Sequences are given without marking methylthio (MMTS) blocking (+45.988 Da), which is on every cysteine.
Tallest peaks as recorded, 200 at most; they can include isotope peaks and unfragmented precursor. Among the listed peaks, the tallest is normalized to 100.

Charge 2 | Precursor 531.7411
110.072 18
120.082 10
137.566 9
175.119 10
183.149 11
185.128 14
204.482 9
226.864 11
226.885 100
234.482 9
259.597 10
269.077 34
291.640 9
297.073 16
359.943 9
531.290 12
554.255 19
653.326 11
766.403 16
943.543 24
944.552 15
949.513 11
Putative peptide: CFLVYSER, secure, 99%
PTMs: only the fixed ones; Mass error: +0.2 ppm; From protein: Ribonucleoprotein PTB-binding 1 (RAVER1, Q8IY67); Position in protein: 161-168; Species: Homo sapiens; Measured neutral mass: 1061.468 Da
Fragment ions: 175.119 = y1 | 554.255 = y4 | 653.326 = y5 | 766.403 = y6 | 297.073 = b2 | 269.077 = a2 | 120.082 = imm(F)

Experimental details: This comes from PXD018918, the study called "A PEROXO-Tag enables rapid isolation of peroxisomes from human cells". The sample derives from Homo sapiens. The sample: strain: HEK293T; material: whole-cell lysate; extract: none (whole-cell digest); pool: Control-PEROXO and HA-PEROXO cells combined, high pH fractionated. Proteins were digested with trypsin. Acquired on Q Exactive HF-X.